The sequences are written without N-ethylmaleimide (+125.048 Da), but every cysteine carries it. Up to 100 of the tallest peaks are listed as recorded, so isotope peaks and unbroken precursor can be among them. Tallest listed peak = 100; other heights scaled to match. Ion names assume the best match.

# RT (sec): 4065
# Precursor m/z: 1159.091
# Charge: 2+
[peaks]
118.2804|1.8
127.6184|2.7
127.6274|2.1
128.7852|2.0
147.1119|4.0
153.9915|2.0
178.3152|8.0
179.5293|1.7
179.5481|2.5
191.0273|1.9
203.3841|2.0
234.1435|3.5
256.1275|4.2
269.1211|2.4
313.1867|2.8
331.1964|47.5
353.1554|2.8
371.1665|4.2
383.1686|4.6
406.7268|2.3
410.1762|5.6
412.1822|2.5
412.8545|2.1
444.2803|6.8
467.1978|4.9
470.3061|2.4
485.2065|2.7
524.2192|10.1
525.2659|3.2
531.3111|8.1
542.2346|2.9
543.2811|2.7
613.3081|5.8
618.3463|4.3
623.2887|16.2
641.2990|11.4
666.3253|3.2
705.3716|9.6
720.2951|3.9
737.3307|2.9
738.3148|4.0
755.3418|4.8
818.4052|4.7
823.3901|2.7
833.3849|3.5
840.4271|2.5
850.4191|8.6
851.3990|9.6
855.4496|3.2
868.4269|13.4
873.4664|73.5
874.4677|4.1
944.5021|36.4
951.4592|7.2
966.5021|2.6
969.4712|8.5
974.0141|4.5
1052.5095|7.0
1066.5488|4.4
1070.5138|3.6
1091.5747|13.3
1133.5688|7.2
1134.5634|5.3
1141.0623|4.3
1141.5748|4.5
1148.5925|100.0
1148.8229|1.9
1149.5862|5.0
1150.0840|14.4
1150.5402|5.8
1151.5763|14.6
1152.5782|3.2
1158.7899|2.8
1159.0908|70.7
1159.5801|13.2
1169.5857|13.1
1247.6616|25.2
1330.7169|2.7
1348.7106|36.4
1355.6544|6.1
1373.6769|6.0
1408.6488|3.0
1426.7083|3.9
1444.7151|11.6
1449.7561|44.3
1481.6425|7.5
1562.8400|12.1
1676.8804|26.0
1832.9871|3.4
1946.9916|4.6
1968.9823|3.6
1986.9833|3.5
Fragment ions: 147.1119: y1+, 234.1435: y2+, 256.1275: PAS internal, 313.1867: y3-H2O+, 331.1964: y3+, 353.1554: b6-H2O+, 371.1665: b6+, 410.1762: b7-H2O+, 444.2803: y4+, 467.1978: b8-H2O+, 485.2065: b8+, 524.2192: b9-H2O+, 531.3111: y5+, 542.2346: b9+, 613.3081: a10+, 618.3463: y6+, 623.2887: b10-H2O+, 641.2990: b10+, 705.3716: y7+, 737.3307: b11-H2O+, 738.3148: b11-NH3+, 755.3418: b11+, 840.4271: a12+, 850.4191: b12-H2O+, 851.3990: b12-NH3+, 855.4496: y9-H2O+, 868.4269: b12+, 873.4664: y9+, 874.4677: y9+ isotope, 944.5021: y10+, 951.4592: b13-H2O+, 969.4712: b13+, 974.0141: y21++, 1052.5095: b14-H2O+, 1066.5488: y24++, 1070.5138: b14+, 1091.5747: y11+, 1148.5925: y12+, 1149.5862: y12+ isotope, 1150.0840: p-H2O++, 1151.5763: b15-H2O+, 1152.5782: b15-H2O+ isotope, 1159.0908: p++, 1169.5857: b15+, 1247.6616: y13+, 1348.7106: y14+, 1355.6544: b17-H2O+, 1373.6769: b17+, 1426.7083: b18-H2O+, 1444.7151: b18+, 1449.7561: y15+, 1562.8400: y16+, 1676.8804: y17+, 1832.9871: y19+, 1968.9823: b24-H2O+, 1986.9833: b24+
Sequences that fit: {"GGAGGAGGGVNLTTVGFAPASSSLPSK": "confident"}
Formula: C99H161N29O35
Share of listed intensity explained: 85%
Bonds covered: 20 of 26

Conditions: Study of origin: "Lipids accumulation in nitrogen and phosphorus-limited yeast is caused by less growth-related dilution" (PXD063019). The study's record names Yarrowia lipolytica and Rhodotorula toruloides. Experimental condition: strain: IFO0880; material: cells; method: label-free data-dependent acquisition, Orbitrap Fusion Lumos. Proteins were proteolysed with trypsin. Fragment ions were generated by HCD.